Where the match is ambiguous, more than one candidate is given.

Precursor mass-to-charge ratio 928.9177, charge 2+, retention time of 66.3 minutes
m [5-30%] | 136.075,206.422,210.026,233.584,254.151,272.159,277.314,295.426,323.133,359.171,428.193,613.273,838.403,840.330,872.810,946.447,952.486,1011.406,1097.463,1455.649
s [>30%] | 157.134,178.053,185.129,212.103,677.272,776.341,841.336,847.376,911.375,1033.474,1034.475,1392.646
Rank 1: AIDEPSFSVAYANM[Oxidation]C[Carbamidomethyl]R[Label:13C(6)15N(4)] (45%) / something else (55%)
Measured neutral mass: 1855.821 Da
Fragment matches: 677.272: y5; 840.330: y6; 911.375: y7; 1097.463: y9; 185.129: b2; 613.273: b6; 847.376: b8; 946.447: b9; 428.193: y3-CH4SO; 1033.474: y9-CH4SO; 157.134: a2; 272.159: a3; 136.075: Imm-Y; 1034.475: y9-CH4SO iso1

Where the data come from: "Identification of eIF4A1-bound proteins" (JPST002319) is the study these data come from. The material is from Homo sapiens. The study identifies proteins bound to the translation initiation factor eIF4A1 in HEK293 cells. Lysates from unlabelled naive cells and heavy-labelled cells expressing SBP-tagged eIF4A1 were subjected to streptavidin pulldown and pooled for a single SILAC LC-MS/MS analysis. Sample conditions: strain: HEK293; material: cells; extract: streptavidin pulldown; silac mix: light naive cells vs heavy SBP-tagged eIF4A1-expressing cells. The peptides result from digestion with trypsin. Instrument of acquisition: Q Exactive.